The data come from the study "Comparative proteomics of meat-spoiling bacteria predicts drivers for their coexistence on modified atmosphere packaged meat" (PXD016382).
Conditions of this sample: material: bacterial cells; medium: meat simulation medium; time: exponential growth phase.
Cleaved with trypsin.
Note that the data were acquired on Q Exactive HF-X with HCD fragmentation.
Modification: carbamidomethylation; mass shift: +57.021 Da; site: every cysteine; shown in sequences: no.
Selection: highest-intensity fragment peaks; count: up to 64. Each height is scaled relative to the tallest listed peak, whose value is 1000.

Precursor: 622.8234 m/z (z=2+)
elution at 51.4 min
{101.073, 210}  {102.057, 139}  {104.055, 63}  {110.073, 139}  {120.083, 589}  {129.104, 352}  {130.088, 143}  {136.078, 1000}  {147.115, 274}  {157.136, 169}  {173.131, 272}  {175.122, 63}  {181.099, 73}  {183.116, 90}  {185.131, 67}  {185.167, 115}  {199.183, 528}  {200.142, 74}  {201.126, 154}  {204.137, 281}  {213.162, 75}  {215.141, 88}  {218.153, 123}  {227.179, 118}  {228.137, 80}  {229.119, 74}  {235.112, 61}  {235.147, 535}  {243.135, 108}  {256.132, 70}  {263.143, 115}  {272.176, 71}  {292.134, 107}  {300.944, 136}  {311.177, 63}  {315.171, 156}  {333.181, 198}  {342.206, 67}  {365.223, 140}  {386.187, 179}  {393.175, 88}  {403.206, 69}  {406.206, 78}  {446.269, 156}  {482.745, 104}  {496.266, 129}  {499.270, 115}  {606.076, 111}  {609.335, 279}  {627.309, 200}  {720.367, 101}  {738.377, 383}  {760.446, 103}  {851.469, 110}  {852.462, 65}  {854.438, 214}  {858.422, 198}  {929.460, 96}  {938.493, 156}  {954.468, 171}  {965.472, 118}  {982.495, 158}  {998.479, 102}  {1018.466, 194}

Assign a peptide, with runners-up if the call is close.
1) VYQNIMMFAK, probability 99%

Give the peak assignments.
101.073: imm. Q, 104.055: imm. M, 120.083: imm. F, 129.104: y1-18, 130.088: y1-17, 136.078: imm. Y, 147.115: y1, 200.142: y2-18, 201.126: y2-17, 218.153: y2, 235.147: a2, 263.143: b2, 365.223: y3, 496.266: y4, 627.309: y5, 854.438: y7, 965.472: y8-17, 982.495: y8

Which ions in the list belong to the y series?
y1, y2, y3, y4, y5, y7 and y8.

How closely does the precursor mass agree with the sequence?
m/z (calc) = 622.8119; error = +18.4 ppm.

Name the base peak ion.
Identity of m/z 136.078: imm. Y - the immonium ion of tyrosine.

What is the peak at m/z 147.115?
For m/z 147.115, the assignment is y1: the last residue (K), charge 1+.